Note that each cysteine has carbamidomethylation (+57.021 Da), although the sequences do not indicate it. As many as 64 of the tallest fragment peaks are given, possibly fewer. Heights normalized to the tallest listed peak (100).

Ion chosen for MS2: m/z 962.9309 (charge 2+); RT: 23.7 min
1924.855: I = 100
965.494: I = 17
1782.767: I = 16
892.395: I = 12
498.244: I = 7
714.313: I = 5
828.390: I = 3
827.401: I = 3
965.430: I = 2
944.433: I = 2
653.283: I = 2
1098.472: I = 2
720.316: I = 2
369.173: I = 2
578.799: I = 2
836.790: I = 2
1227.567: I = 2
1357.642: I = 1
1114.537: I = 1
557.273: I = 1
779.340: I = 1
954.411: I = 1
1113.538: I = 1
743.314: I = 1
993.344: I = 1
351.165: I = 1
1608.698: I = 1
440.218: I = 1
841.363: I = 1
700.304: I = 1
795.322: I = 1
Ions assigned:
ion	m/z
y4+	498.24
y6+ +SE	714.31
y7+ +I	827.40
y11+	1227.57
y13++ +EE	743.31
y16+ +PEA	1782.77
b4+	369.17
b5+ +A	440.22
b11+	1098.47
b4-H2O+	351.17
b8-H2O+	795.32
b10-H2O+	965.43
precursor-NH3++	954.41
precursor+	1924.86
Rank 1: AAPEAEEDGLDISEHGER
Reliability: 0.90
Calculated monoisotopic mass: 1923.8446 Da | Mass error: +1.4 ppm | Intensity explained: 73% | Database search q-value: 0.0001 | Precursor neutral mass: 1923.847 Da | Order not fixed by the main ion series: P3-E4, D8-D11, S13-E14, H15-R18

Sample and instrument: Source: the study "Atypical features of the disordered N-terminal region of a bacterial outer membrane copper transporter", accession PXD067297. The sample analysed here came from Caulobacter vibrioides NA1000. Recorded for this sample: strain: NA1000; medium: PYE. Protein digestion was performed with trypsin. Instrument used: timsTOF Pro.